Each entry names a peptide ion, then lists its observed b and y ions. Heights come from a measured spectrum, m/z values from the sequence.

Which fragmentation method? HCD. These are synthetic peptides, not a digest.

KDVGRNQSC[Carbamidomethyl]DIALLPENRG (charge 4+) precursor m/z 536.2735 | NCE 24
729.362 100% <b13^2>
572.279 85% <y5>
672.820 65% <b12^2>
672.832 65% <y12^2>
286.643 43% <y5^2>
785.904 15% <b14^2>
637.301 13% <b11^2>
580.759 7% <b10^2>
685.363 6% <y6>
343.185 5% <y6^2>
448.882 5% <b12^3>
475.226 3% <y4>
798.447 3% <y7>
346.183 2% <y3>
486.577 2% <b13^3>
425.203 1% <b11^3>
244.129 1% <b2>
523.246 1% <b9^2>

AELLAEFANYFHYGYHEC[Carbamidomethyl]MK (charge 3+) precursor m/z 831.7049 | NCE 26
1033.930 100% <y16^2>
998.411 52% <y15^2>
314.171 48% <b3>
1090.472 43% <y17^2>
933.890 38% <y14^2>
201.087 33% <b2>
1147.014 22% <y18^2>
427.255 16% <b4>
824.837 11% <y12^2>
1211.535 4% <y19^2>
498.292 4% <b5>
627.335 4% <b6>
147.113 3% <y1>

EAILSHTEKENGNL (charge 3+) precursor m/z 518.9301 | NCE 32
621.310 100% <y11^2>
564.768 96% <y10^2>
132.102 86% <y1>
521.252 69% <y9^2>
904.437 63% <y8>
201.087 58% <b2>
677.852 31% <y12^2>
803.389 24% <y7>
674.347 16% <y6>
246.145 15% <y2>
881.436 13% <b8>
655.323 12% <b12^2>
1128.528 11% <y10>
1041.496 10% <y9>
314.171 9% <b3>
546.252 4% <y5>
712.344 4% <b13^2>
417.209 3% <y4>
303.166 2% <y3>